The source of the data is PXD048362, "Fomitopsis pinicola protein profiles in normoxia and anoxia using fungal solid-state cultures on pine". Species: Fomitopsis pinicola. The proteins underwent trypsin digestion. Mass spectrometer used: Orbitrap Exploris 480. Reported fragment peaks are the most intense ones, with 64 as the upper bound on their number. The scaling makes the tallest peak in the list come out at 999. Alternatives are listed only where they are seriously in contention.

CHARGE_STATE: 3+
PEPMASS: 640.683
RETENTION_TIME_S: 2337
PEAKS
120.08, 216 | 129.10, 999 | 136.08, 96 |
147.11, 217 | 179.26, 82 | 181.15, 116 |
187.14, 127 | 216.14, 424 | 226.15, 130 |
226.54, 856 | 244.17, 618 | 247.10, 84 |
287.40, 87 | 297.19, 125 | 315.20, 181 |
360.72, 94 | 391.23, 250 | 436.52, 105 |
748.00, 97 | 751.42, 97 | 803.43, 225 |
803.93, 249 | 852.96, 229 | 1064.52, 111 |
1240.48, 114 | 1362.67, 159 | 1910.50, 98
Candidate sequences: {"SKVFEGNRPSNSIIFPK": "90%"}
Theoretical neutral mass: 1919.0265 Da | Share of listed intensity explained: 62% | Cleavages seen: 5 of 16 | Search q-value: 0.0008 | Observed mass: 1919.027 Da | Residues whose order the peaks leave open: S1-K2, F4-I14
Peak identities: y1 147.11 | y2 244.17 | y3 391.23 | y14²⁺ 803.43 | y15²⁺ 852.96 | b2 216.14 | b3 315.20 | y1-H2O 129.10 | y2-H2O 226.15 | b3-H2O 297.19 | Imm-F 120.08 | y14²⁺ isotope 803.93